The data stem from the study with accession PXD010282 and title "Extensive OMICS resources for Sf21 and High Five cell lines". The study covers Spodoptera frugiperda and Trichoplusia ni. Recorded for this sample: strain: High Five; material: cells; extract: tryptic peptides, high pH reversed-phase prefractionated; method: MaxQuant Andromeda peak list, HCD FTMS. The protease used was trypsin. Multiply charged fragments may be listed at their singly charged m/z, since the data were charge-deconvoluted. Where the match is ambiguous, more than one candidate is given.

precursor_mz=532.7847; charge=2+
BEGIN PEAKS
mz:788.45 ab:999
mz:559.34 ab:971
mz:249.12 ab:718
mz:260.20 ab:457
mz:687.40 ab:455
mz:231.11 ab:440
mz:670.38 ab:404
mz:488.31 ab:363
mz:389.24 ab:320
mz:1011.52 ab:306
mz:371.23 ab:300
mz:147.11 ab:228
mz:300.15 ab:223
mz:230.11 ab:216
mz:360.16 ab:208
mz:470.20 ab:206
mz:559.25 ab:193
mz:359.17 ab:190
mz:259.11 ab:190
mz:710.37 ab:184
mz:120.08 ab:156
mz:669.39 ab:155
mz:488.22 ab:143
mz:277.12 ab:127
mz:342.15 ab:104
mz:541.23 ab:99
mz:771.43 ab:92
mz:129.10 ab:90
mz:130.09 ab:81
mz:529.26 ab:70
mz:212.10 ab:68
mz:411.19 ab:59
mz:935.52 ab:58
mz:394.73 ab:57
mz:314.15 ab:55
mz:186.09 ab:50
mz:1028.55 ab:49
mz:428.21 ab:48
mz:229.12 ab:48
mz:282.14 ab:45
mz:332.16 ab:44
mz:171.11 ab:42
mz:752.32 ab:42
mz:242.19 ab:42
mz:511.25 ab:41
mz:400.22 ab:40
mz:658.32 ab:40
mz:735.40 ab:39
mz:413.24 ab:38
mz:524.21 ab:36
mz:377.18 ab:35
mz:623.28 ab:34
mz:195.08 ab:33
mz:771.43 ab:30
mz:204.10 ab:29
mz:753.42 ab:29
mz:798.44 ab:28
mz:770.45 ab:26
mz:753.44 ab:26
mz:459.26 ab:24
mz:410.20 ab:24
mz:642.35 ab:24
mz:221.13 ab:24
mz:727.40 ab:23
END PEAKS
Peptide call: EFTQAVELK
Chance of being right: 99%
Chemical formula: C48H77N11O16 | Mass error: -0.1 ppm | Explained intensity: 76% | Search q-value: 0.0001 | Neutral mass: 1063.555 Da
Fragment assignments: immonium F at 120.08 | y1-18 at 129.10 | y1-17 at 130.09 | y1 at 147.11 | internal-AV at 171.11 | internal-TQ-18 at 212.10 | internal-VE at 229.12 | internal-TQ at 230.11 | y2-18 at 242.19 | a2 at 249.12 | b2-18 at 259.11 | y2 at 260.20 | b2 at 277.12 | internal-FTQ-18 at 359.17 | b3-18 at 360.16 | y3-18 at 371.23 | internal-FTQ at 377.18 | y3 at 389.24 | y7(2+) at 394.73 | internal-TQAV at 400.22 | internal-AVEL at 413.24 | internal-QAVE at 428.21 | y8-18(2+) at 459.26 | b4-18 at 488.22 | y4 at 488.31 | b5-18 at 559.25 | y5 at 559.34 | b6-18 at 658.32 | y6-18 at 669.39 | y6-17 at 670.38 | y6 at 687.40 | y7-17 at 771.43 | y7 at 788.45 | y8 at 935.52